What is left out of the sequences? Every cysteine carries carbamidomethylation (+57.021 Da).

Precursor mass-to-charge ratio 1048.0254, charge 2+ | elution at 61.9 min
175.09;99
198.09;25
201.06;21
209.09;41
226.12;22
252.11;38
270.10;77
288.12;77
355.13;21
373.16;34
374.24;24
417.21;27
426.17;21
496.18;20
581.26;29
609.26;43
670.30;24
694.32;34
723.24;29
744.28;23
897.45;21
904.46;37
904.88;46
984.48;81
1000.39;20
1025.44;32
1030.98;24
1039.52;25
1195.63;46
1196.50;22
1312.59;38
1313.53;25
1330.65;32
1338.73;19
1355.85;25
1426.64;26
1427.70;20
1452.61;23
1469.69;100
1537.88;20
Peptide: ATDIAHNCGLQQVNRLER (very likely)
Modified residues: only the fixed ones; Calculated monoisotopic mass: 2094.0389 Da; Bonds covered: 5 of 17; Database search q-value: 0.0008; Source protein: Phosphoribosylformylglycinamidine synthase (purL, Q8XA46); Location: 91-108; Taxon: Escherichia coli; Residues whose order the peaks leave open: A1-D3, I4-H6, C8-R15, L16-E17
Labelled peaks:
y1: 175.09
y3: 417.21
y12 2+: 744.28
y15 2+: 904.88
b3: 288.12
b6: 609.26
b7: 723.24
y5-NH3: 670.30
y7-NH3: 897.45
y10-NH3: 1195.63
y12-NH3: 1469.69
b3-H2O: 270.10
a4: 373.16
a6: 581.26
y10-NH3 isotope: 1196.50

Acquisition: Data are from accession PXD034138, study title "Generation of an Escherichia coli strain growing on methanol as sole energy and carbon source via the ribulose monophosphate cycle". Material from Escherichia coli was analysed. Experimental condition: material: cells. Protease for the digest: trypsin. The data come from Orbitrap Fusion Lumos. Expect fragment mass errors of up to 0.5 m/z.